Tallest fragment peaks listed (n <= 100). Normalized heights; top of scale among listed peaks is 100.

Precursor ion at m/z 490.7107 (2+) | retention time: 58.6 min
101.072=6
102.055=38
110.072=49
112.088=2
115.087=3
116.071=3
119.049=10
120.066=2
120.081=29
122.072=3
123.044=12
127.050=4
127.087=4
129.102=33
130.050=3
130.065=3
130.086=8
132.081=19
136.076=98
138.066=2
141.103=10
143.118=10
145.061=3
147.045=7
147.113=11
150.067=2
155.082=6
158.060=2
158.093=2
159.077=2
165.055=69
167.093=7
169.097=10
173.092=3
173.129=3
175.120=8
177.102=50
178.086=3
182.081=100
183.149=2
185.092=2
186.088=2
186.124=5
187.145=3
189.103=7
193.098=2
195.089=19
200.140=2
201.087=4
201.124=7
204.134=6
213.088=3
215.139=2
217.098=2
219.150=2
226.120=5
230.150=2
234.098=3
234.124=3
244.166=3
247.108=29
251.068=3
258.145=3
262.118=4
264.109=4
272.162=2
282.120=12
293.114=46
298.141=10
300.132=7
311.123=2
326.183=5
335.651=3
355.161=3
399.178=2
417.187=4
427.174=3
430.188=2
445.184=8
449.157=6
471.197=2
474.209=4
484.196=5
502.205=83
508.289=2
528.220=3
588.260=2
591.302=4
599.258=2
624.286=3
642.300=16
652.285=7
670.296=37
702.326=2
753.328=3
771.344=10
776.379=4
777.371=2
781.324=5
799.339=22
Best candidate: HGSYGPAEY
Reliability: 0.99
Formula: C44H57N11O15
Error: +3.3 ppm
Matched intensity: 59%
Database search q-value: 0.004
Protein match: Filaggrin-2 (FLG2, Q5D862)
Neutral mass: 979.407 Da
Residues the ladder does not order: H1-G2
Ions assigned: 182.081 = y(1), 136.076 = imm(Y), 502.205 = b(5), 110.072 = imm(H), 293.114 = y(2)-H2O, 102.055 = imm(E), 670.296 = b(7), 799.339 = b(8), 195.089 = b(2), 642.300 = a(7), 282.120 = b(3), 298.141 = internal PAE, 169.097 = internal PA, 771.344 = a(8), 141.103 = internal PA-CO, 445.184 = b(4), 300.132 = b(6)++, 652.285 = b(7)-H2O, 167.093 = a(2), 155.082 = internal GP, 484.196 = b(5)-H2O, 781.324 = b(8)-H2O, 226.120 = internal GPA, 474.209 = a(5), 264.109 = b(3)-H2O, 127.050 = internal GS-H2O, 201.087 = internal AE, 417.187 = a(4), 127.087 = internal GP-CO, 355.161 = internal GPAE, 335.651 = b(7)++, 427.174 = b(4)-H2O, 173.092 = internal AE-CO, 145.061 = internal GS, 311.123 = y(2), 599.258 = b(6)

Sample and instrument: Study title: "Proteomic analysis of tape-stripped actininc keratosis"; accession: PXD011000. Sampled organism(s): Homo sapiens. Sample conditions: material: skin stratum corneum (tape strip); clinical group: actinic keratosis lesion. Protease: trypsin. Acquisition: HCD on Q Exactive.